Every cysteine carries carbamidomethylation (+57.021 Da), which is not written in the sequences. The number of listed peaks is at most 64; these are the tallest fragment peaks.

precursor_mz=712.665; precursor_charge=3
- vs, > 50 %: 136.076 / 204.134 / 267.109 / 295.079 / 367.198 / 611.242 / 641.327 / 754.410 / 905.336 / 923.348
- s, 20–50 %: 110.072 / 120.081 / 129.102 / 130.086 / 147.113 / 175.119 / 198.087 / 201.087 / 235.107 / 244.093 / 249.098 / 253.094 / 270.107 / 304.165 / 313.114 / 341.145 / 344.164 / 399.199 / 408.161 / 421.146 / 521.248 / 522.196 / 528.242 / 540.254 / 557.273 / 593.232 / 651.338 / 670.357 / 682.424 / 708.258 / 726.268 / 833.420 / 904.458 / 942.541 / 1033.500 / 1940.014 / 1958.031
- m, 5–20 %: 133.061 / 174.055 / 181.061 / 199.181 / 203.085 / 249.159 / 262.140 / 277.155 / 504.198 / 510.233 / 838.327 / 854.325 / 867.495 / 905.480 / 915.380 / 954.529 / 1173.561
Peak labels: 147.113 y1, 262.140 y2, 399.199 y3, 528.242 y4, 641.327 y5, 754.410 y6, 867.495 y7, 954.529 y8, 295.079 b2, 408.161 b3, 521.248 b4, 838.327 b7, 129.102 y1-H2O, 130.086 y1-NH3, 510.233 y4-H2O, 344.164 b3-CH4SO, 110.072 immonium H
Hits: {"M(ox)M(ox)LIDSDTENSIIIEHDK": "99%"}
Modifications: oxidation on M1 and oxidation on M2
Intensity explained: 27%
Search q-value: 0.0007
Measured neutral mass: 2134.973 Da
Residues the ladder does not order: D5-D7, T8-N10

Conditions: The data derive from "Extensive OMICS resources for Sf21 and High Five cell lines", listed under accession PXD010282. The study covers Spodoptera frugiperda and Trichoplusia ni. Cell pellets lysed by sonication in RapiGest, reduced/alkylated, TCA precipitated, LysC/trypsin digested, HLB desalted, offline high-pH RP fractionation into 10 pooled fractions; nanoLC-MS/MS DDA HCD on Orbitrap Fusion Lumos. Conditions of this sample: strain: Sf21; material: cells; extract: tryptic peptides, high pH reversed-phase prefractionated; method: MaxQuant Andromeda peak list, HCD FTMS. The sample was digested using trypsin. These are deconvoluted peaks, so an ion of higher charge, the precursor included, can appear at its 1+ m/z.